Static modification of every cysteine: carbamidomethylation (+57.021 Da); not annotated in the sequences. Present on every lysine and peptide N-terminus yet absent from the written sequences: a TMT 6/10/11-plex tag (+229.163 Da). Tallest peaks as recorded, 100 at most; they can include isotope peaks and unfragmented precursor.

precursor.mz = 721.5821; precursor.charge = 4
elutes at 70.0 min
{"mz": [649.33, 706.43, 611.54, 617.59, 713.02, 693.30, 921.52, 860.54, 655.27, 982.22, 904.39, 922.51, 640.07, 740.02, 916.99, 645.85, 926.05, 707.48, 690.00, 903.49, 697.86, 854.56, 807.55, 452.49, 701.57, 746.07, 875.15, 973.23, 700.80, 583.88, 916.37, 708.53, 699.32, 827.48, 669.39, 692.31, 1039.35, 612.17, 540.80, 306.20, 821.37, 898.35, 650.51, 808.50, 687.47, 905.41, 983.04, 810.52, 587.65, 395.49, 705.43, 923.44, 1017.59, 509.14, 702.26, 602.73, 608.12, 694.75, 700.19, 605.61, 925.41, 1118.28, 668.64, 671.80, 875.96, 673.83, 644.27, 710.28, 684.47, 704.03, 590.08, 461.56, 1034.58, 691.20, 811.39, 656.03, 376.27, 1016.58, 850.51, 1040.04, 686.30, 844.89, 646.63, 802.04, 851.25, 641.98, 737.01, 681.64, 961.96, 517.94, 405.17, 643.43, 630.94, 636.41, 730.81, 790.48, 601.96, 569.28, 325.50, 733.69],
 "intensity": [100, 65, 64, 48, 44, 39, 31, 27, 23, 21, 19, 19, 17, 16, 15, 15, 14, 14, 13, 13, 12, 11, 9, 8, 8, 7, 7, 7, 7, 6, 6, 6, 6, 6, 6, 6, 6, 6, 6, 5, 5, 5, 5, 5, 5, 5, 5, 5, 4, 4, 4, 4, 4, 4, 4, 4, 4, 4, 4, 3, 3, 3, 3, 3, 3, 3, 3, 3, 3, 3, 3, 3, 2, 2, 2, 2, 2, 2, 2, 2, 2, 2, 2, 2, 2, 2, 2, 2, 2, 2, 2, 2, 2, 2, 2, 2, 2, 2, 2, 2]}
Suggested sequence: VQHCHYCGGSGM[Oxidation]ETINTGPFVMR (confidence 99%)
Monoisotopic mass: 2882.2924 Da
Error: +2.4 ppm
Share of listed intensity explained: 48%
Bonds covered: 6 of 22
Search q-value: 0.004
From protein: DnaJ homolog subfamily A member 3, mitochondrial (DNAJA3, Q96EY1)
Residues: 250-272
Order not fixed by the main ion series: V1-T14, P19-V21, M22-R23
Annotation:
649.33,y5
706.43,y6
617.59,b14+++
693.30,b16+++
921.52,y8
860.54,b21+++
655.27,b15+++
982.22,b15++
904.39,y8-NH3
922.51,y8 iso1
707.48,y6 iso1
903.49,y8-H2O
807.55,y7
306.20,y2
650.51,y5 iso1
808.50,y7 iso1
905.41,y8-NH3 iso1
1034.58,y9

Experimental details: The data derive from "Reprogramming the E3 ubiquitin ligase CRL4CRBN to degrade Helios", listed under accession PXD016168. Derived from Homo sapiens. The sample: run type: fraction series; strain: Jurkat; material: cells; health: T-cell acute lymphoblastic leukemia cell line; time: 4 hours; tmt channels: vehicle (DMSO) x3, ALV1 1 µM, ALV2 1 µM; fraction: 19. Enzyme used for proteolysis: trypsin. Note that the data were acquired on Orbitrap Fusion Lumos with CID fragmentation. The fragment scans are low resolution (about ±0.5 m/z).